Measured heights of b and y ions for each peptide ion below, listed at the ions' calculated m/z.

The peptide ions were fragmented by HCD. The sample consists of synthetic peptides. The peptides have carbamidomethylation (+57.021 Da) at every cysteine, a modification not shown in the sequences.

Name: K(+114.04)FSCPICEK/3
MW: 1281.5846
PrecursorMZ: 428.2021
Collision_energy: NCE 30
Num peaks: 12
147.113 110 y1
239.126 50 b3 2+
323.665 370 y5 2+
390.214 320 b2
403.680 30 y6 2+
436.186 749 y3
477.246 310 b3
549.270 240 y4
637.276 240 b4
646.323 999 y5
806.354 50 y6
893.386 30 y7

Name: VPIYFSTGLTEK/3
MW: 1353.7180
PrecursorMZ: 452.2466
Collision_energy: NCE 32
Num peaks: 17
147.113 360 y1
189.105 20 y3 2+
197.128 190 b2
245.647 100 y4 2+
276.155 150 y2
310.213 60 b3
377.203 889 y3
473.276 100 b4
490.287 250 y4
547.309 999 y5
620.344 40 b5
648.356 110 y6
735.388 80 y7
865.445 180 b8
882.457 100 y8
1045.520 200 y9
1158.604 30 y10

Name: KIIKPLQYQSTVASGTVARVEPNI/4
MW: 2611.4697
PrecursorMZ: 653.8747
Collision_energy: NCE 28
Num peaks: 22
132.102 641 y1
242.186 210 b2
246.145 263 y2
343.198 999 y3
355.270 368 b3
483.365 158 b4
490.961 84 b13 3+
556.845 273 b9 2+
600.361 189 b10 2+
650.885 505 b11 2+
700.419 746 b12 2+
714.420 189 b20 3+
727.410 168 y6
735.938 431 b13 2+
757.434 410 b21 3+
779.454 273 b14 2+
798.447 568 y7
807.964 147 b15 2+
858.488 147 b16 2+
897.515 158 y8
1055.584 147 y10
1135.647 189 b21 2+

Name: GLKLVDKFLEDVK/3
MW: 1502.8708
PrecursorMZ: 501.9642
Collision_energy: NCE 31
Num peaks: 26
147.113 310 y1
171.113 80 b2
246.181 999 y2
299.208 50 b3
361.208 60 y3
375.705 50 y6 2+
412.292 190 b4
439.753 60 y7 2+
451.279 50 b8 2+
490.251 150 y4
497.266 60 y8 2+
507.821 30 b9 2+
511.360 100 b5
546.800 90 y9 2+
572.342 20 b10 2+
603.335 430 y5
626.387 90 b6
629.856 290 b11 2+
667.390 180 y11 2+
679.390 10 b12 2+
750.403 150 y6
754.482 40 b7
878.498 20 y7
901.551 20 b8
993.525 30 y8
1092.594 10 y9

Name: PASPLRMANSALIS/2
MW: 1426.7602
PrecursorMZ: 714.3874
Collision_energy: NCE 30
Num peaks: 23
106.050 20 y1
169.097 260 b2
219.134 370 y2
256.129 290 b3
332.218 20 y3
377.207 10 b7 2+
412.726 30 b8 2+
466.266 20 b5
469.747 210 b9 2+
513.263 470 b10 2+
548.782 999 b11 2+
605.324 380 b12 2+
622.367 120 b6
661.866 30 b13 2+
753.408 30 b7
824.445 110 b8
938.488 100 b9
1025.520 70 b10
1096.557 659 b11
1172.646 80 y11
1209.641 829 b12
1259.678 70 y12
1330.715 20 y13